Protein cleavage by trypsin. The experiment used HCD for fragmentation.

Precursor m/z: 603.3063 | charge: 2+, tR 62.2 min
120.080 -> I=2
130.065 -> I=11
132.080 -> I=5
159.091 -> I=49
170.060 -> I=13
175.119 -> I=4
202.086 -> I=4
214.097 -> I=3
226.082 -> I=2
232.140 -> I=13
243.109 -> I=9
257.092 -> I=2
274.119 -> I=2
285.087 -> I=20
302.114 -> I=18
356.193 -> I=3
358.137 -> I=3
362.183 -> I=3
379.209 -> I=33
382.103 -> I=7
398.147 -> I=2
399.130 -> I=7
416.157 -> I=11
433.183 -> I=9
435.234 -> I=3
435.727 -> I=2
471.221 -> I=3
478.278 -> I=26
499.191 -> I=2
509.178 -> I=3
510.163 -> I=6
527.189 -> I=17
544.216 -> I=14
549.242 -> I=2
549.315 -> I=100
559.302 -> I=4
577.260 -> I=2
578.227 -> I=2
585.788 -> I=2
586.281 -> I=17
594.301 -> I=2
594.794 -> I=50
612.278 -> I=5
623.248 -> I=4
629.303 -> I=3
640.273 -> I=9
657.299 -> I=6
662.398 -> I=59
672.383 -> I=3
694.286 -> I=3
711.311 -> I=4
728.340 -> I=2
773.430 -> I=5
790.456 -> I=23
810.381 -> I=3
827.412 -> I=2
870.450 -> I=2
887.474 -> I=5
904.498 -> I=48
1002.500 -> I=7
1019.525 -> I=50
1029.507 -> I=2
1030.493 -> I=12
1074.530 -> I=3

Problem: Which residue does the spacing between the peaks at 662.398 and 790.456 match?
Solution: The difference is 128.058, which corresponds to glutamine (Q), residue mass 128.059.

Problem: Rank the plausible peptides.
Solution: WDNQIAVFGR
Probability correct: 0.99
Other possibilities: nothing close

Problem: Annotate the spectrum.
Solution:
- y1, 175.119
- y2, 232.140
- y3, 379.209
- y4, 478.278
- y5, 549.315
- y6, 662.398
- y7, 790.456
- y8, 904.498
- y9, 1019.525
- b2, 302.114
- b3, 416.157
- b4, 544.216
- b5, 657.299
- b6, 728.340
- b7, 827.412
- y3-NH3, 362.183
- y7-NH3, 773.430
- y8-NH3, 887.474
- y9-NH3, 1002.500
- b3-H2O, 398.147
- b3-NH3, 399.130
- b4-NH3, 527.189
- b5-NH3, 640.273
- b6-NH3, 711.311
- b7-NH3, 810.381
- a2, 274.119
- a5, 629.303
- p-H2O++, 594.301
- p-NH3++, 594.794
- int(NQ), 243.109
- int(NQI), 356.193
- int(DNQ), 358.137
- int(DNQI), 471.221
- imm. F, 120.080
- imm. W, 159.091

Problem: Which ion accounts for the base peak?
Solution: mz=549.315; ion=y5; description=the last 5 residues (AVFGR), charge 1+

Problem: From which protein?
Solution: Ubiquitin-activating enzyme E1 1 (Rt10032_c19g6147, A0A511KP31, Rhodotorula toruloides), residues 414 to 423; it is shared, with other genes numbering 2.